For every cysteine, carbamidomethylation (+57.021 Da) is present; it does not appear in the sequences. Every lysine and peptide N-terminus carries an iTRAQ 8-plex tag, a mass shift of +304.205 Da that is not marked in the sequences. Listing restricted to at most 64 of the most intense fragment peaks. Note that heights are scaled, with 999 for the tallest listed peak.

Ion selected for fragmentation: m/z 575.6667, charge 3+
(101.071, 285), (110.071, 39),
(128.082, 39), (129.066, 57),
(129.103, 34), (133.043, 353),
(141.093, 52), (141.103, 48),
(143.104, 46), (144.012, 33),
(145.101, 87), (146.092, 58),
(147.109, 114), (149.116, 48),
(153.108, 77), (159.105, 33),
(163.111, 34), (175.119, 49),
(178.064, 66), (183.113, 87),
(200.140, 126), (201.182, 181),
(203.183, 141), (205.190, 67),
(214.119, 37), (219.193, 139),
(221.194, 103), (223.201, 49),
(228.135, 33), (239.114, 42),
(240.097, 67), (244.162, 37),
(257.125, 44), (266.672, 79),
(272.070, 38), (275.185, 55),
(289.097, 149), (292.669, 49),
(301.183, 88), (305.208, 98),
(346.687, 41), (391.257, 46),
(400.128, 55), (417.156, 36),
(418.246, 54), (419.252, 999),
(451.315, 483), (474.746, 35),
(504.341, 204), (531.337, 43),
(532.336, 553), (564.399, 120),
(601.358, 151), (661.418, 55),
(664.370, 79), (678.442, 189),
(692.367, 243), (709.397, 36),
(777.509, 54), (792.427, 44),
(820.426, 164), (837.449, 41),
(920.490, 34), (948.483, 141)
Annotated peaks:
451.32 → y1 +K
564.40 → y2 +I
678.44 → y3 +N
777.51 → y4 +V
419.25 → b1 +N
532.34 → b2 +I
692.37 → b3 +C
820.43 → b4 +Q
948.48 → b5 +Q
661.42 → y3-NH3
391.26 → a1
504.34 → a2
664.37 → a3
792.43 → a4
920.49 → a5
200.14 → int. QV-CO
214.12 → int. VN
228.14 → int. QV
257.13 → int. QQ
289.10 → int. CQ
417.16 → int. CQQ
101.07 → imm. Q
133.04 → imm. C(cam)
305.21 → cleaved tag
Leading candidate: NICQQVNIK - 99%
Mods: only the fixed ones; Share of listed intensity explained: 64%; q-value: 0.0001; Source protein: Eukaryotic translation initiation factor 3 subunit A (EIF3A, A0A452EWF9); Taxon: Capra hircus; Precursor neutral mass: 1723.978 Da; Stretches of unproven order: none

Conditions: The sample was taken from Capra hircus. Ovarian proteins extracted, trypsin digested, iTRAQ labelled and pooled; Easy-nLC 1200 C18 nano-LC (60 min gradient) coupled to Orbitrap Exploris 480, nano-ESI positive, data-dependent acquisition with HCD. Sample conditions: strain: Anhui white goat; material: ovary; itraq mix: prepubertal and pubertal ovaries. Protein digestion was performed with trypsin.